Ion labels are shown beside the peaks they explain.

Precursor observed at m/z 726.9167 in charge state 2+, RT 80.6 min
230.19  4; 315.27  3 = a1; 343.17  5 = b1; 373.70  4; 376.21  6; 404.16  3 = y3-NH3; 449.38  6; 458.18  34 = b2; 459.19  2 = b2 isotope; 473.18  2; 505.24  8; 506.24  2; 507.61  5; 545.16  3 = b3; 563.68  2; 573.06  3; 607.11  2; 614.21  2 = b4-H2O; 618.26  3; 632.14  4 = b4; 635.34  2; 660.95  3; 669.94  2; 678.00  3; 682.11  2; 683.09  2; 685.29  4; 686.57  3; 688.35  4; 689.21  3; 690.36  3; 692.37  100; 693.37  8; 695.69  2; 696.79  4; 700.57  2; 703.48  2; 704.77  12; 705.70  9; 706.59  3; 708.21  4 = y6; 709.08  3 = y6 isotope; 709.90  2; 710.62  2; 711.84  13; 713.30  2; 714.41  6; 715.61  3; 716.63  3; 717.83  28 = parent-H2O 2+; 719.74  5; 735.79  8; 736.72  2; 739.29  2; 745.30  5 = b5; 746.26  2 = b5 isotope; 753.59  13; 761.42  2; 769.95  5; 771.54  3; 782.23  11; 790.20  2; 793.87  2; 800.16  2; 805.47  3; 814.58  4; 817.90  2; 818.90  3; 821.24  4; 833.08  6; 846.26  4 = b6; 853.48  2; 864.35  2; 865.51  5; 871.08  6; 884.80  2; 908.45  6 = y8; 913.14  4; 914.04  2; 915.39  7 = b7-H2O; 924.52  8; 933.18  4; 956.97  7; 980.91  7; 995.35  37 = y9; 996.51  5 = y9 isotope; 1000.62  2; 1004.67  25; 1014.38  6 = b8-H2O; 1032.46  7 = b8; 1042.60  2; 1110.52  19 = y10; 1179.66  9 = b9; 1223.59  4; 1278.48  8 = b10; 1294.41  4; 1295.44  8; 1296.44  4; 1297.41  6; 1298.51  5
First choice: [+229.1629]-LDSSLTSVFVR
ID confidence: confident, 99%
Other possibilities: n/a
Mods: a TMT 6/10/11-plex tag on the N-terminus
Elemental formula: C62[13C]4H110N15[15N]O20
Precursor mass error: +0.1 ppm
Bonds covered: 9 of 10
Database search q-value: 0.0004
Organism: Mus musculus
Precursor neutral mass: 1451.819 Da
Order taken from the database: S7-V8

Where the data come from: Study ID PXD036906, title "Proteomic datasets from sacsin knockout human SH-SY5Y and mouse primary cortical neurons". The sample was prepared from Mus musculus. Peptides were generated by digestion with trypsin. Fragmentation technique: CID. Fragments were measured at unit resolution, so match them within 0.5 m/z.